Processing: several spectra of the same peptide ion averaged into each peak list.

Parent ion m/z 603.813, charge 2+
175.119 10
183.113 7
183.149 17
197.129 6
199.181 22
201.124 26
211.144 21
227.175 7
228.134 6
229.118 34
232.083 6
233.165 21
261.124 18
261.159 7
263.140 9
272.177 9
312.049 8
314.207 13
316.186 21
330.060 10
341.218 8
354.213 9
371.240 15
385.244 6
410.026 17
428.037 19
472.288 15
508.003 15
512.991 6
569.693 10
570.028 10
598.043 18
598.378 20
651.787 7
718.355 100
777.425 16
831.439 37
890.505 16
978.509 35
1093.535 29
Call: IDFIDMTPVR, probability 0.99
Modifications: none | Chemical formula: C54H87N13O16S | Explained intensity: 50% | Taxon: Escherichia coli | Order taken from the database: D5-M6, P8-V9
Matched peaks: 175.119 y1 | 197.129 int PV | 201.124 a2 | 229.118 b2 | 233.165 int FI-28 | 261.159 int FI | 354.213 y3-17 | 371.240 y3 | 472.288 y4 | 718.355 y6 | 831.439 y7 | 978.509 y8 | 1093.535 y9

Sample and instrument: Sample source (organism): Escherichia coli. The fragments were produced by HCD.